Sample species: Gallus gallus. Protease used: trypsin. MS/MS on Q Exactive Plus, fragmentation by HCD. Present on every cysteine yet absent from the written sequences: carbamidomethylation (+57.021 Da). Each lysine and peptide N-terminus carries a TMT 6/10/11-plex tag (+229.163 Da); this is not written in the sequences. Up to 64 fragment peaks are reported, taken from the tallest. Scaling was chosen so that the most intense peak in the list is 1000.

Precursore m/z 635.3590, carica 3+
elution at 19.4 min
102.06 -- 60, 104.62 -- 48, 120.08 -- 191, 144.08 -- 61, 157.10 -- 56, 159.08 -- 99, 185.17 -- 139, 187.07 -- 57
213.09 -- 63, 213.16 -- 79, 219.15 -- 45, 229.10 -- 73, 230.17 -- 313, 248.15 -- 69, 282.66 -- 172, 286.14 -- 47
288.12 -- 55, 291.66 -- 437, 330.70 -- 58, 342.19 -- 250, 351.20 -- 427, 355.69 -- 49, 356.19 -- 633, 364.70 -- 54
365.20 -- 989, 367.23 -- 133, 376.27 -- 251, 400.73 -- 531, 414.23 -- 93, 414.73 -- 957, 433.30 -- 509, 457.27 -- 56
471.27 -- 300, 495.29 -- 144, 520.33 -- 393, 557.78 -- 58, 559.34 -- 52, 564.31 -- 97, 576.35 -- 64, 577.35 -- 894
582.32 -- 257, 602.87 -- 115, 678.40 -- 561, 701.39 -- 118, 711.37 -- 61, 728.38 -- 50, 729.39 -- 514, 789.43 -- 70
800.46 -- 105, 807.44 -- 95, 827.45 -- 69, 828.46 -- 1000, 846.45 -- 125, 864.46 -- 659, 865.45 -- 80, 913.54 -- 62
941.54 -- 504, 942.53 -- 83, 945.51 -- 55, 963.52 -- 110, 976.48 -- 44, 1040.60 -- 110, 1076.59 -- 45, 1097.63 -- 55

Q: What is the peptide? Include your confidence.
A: HQSFVLVGETGSGK, probability 99%

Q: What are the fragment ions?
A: 102.06 imm E, 120.08 imm F, 157.10 internal VG, 159.08 internal TG, 185.17 internal VL-CO, 187.07 internal GE, 213.16 internal VL, 230.17 tag ion, 248.15 b2++, 282.66 b3-H2O++, 286.14 internal VGE, 288.12 internal GET, 291.66 b3++, 330.70 y5-H2O++, 356.19 b4-H2O++, 365.20 b4++, 367.23 b1, 376.27 y1, 414.73 b5++, 433.30 y2, 471.27 b6++, 495.29 b2, 520.33 y3, 559.34 y4-H2O, 564.31 b3-H2O, 577.35 y4, 582.32 b3, 678.40 y5, 701.39 a4, 711.37 b4-H2O, 729.39 b4, 789.43 y6-H2O, 800.46 a5, 807.44 y6, 828.46 b5, 846.45 y7-H2O, 864.46 y7, 941.54 b6, 945.51 y8-H2O, 963.52 y8, 1097.63 b8

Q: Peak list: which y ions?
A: y1, y2, y3, y4, y5, y6, y7 and y8.